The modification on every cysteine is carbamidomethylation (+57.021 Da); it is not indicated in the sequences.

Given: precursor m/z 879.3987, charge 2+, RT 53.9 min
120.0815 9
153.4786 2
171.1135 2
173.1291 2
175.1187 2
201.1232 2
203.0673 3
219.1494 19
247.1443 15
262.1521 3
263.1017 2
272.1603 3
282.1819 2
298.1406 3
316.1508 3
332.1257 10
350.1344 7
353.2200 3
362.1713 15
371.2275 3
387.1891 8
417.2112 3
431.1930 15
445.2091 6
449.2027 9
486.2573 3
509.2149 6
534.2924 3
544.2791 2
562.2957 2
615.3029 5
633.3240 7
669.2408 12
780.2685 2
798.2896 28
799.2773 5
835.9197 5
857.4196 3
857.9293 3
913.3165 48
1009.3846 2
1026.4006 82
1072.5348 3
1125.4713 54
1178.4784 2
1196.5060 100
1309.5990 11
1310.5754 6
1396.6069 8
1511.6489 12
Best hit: VFDSIAVIDECSCSR
Estimated confidence: 99%
Other possibilities: none
Modified residues: only the fixed ones | Calculated mass: 1756.7760 Da | Bonds covered: 12 of 14 | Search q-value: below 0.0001 | Organism: Brucella abortus | Precursor neutral mass: 1756.783 Da | Residues whose order the peaks leave open: V1-F2, S12-C13
Labelled peaks: 1196.5060: y10, 1026.4006: y8, 1125.4713: y9, 913.3165: y7, 798.2896: y6, 219.1494: a2, 362.1713: b3, 431.1930: b4-18, 247.1443: b2, 1511.6489: y13, 669.2408: y5, 1309.5990: y11, 332.1257: int(FDS-18), 449.2027: b4, 120.0815: imm. F, 1396.6069: y12, 387.1891: int(DSIA), 350.1344: int(FDS), 633.3240: b6, 509.2149: y4, 534.2924: a5, 316.1508: int(DSI), 272.1603: int(SIA), 298.1406: int(DSI-18), 203.0673: int(DS), 262.1521: y2, 371.2275: int(SIAV), 263.1017: int(FD), 544.2791: b5-18, 173.1291: int(SI-28), 201.1232: int(SI), 175.1187: y1, 780.2685: y6-18, 171.1135: int(AV), 1009.3846: y8-17, 562.2957: b5

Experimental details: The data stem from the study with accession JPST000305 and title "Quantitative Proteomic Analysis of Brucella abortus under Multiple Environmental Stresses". The sample derives from Brucella abortus. The proteins were cleaved with trypsin. Acquisition instrument: Q Exactive.